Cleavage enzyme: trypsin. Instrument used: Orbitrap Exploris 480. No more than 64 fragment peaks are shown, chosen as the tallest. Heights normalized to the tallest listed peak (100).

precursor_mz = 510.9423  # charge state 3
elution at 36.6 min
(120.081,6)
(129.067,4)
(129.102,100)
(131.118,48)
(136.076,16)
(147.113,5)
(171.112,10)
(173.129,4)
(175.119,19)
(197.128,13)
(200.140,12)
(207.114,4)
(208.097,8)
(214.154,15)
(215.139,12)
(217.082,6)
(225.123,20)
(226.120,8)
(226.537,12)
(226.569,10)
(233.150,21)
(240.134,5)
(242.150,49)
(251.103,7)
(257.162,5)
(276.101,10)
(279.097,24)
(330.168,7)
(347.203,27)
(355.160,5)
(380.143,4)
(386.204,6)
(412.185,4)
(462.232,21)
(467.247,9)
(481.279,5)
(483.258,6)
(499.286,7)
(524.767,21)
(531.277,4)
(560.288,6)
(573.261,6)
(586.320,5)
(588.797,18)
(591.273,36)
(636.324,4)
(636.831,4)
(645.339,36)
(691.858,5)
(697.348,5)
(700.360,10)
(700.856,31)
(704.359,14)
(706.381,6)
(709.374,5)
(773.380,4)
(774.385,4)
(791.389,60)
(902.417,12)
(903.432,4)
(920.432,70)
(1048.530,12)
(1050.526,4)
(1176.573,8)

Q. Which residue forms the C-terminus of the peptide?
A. Arginine, i.e. R.

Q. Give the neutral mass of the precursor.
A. 1529.805 Da, found by subtracting 1.00728 from the m/z and multiplying the difference by 3.

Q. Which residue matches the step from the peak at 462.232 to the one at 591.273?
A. Peak-to-peak difference 129.041; matches glutamate (E), residue mass 129.043.

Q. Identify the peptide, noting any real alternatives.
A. IQLGAKESIEDTAR
Confidence in the match: confident

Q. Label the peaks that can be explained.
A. 129.07 (int. GA), 171.11 (int. LG), 175.12 (y1), 200.14 (int. AK), 214.15 (a2), 217.08 (int. ES), 225.12 (b2-NH3), 242.15 (b2), 257.16 (int. GAK), 330.17 (int. ESI), 347.20 (y3), 386.20 (int. GAKE), 462.23 (y4), 524.77 (y9++), 560.29 (y10++), 573.26 (y5-H2O), 588.80 (y11++), 591.27 (y5), 636.83 (y12-NH3++), 645.34 (y12++), 700.36 (y13-H2O++), 700.86 (y13-NH3++), 704.36 (y6), 709.37 (y13++), 773.38 (y7-H2O), 791.39 (y7), 902.42 (y8-H2O), 920.43 (y8), 1048.53 (y9)

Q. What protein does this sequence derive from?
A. Ornithine carbamoyltransferase (argF, A0ABX5QQI8), residues 83 to 96.

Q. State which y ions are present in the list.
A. y1, y3, y4, y5, y6, y7, y8, y9, y10, y11, y12 and y13.

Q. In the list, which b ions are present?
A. b2.

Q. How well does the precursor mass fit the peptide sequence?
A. That is an error of +0.1 ppm, since the calculated m/z is 510.9423.